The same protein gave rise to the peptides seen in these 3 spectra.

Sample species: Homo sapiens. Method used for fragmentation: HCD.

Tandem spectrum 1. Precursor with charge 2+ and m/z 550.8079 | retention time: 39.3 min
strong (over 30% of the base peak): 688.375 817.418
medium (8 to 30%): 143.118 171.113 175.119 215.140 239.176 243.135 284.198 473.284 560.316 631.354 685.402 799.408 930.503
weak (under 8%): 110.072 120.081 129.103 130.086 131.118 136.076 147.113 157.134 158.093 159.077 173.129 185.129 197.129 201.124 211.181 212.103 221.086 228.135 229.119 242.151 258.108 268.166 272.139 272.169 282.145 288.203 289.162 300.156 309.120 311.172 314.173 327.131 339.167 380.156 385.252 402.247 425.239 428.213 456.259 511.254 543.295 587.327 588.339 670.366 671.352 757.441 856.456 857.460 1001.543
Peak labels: a2 = 143.118; int(AI-CO) = 157.134; y1-NH3 = 158.093; int(AS) = 159.077; b2 = 171.113; y1 = 175.119; int(AI) = 185.129; int(IE-CO) = 215.140; int(LN) = 228.135; int(IE) = 243.135; int(EGA) = 258.108; y2-NH3 = 272.139; int(IEG-H2O) = 282.145; b3 = 284.198; y2 = 289.162; int(IEG) = 300.156; int(AIE) = 314.173; y3 = 402.247; y4-NH3 = 456.259; y4 = 473.284; y5-NH3 = 543.295; y5 = 560.316; y6 = 631.354; y7-H2O = 670.366; y7-NH3 = 671.352; y7 = 688.375; y8-H2O = 799.408; y8 = 817.418; y9 = 930.503; y10 = 1001.543
Possible peptides:
#1 VAIEGASALNR - 0.99

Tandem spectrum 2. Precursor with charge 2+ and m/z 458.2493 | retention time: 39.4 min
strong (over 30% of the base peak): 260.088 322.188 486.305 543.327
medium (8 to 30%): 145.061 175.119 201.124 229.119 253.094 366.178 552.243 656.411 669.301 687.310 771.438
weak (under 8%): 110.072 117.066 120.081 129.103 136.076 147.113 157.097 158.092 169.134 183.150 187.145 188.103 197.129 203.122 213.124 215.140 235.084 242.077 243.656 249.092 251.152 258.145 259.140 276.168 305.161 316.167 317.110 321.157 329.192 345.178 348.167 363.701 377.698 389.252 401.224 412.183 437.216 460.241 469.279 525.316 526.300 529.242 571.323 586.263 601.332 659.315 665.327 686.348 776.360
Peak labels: a2 = 117.066; b2 = 145.061; y1-NH3 = 158.092; y1 = 175.119; int(LT-CO) = 187.145; int(LT-H2O) = 197.129; int(DL-CO) = 201.124; int(LT) = 215.140; int(DL) = 229.119; b3-H2O = 242.077; y4++ = 243.656; y2-NH3 = 259.140; b3 = 260.088; y2 = 276.168; y3 = 389.252; b5-H2O = 412.183; y4-NH3 = 469.279; y4 = 486.305; y5-H2O = 525.316; y5-NH3 = 526.300; y5 = 543.327; y6 = 656.411; y7 = 771.438
Possible peptides:
#1 SGDLGPLTR - 0.99

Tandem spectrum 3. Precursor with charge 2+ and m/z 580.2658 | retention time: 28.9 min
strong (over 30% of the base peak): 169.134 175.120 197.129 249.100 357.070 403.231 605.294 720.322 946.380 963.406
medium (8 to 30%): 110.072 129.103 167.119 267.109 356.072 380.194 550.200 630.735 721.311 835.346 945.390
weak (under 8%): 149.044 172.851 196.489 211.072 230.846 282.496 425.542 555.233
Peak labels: a2 = 169.134; y1 = 175.120; b2 = 197.129; y3 = 403.231; y5 = 605.294; y6 = 720.322; y7 = 835.346; y8-H2O = 945.390; y8-NH3 = 946.380; y8 = 963.406
Possible peptides:
#1 PVQDDSDLDR - 0.99

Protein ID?
Cytoplasmic dynein 1 intermediate chain 1 (DYNC1I1, O14576).

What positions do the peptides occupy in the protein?
PVQDDSDLDR (45-54), SGDLGPLTR (114-122), VAIEGASALNR (573-583).

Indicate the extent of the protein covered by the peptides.
Out of 645 residues, 30; that is 5%.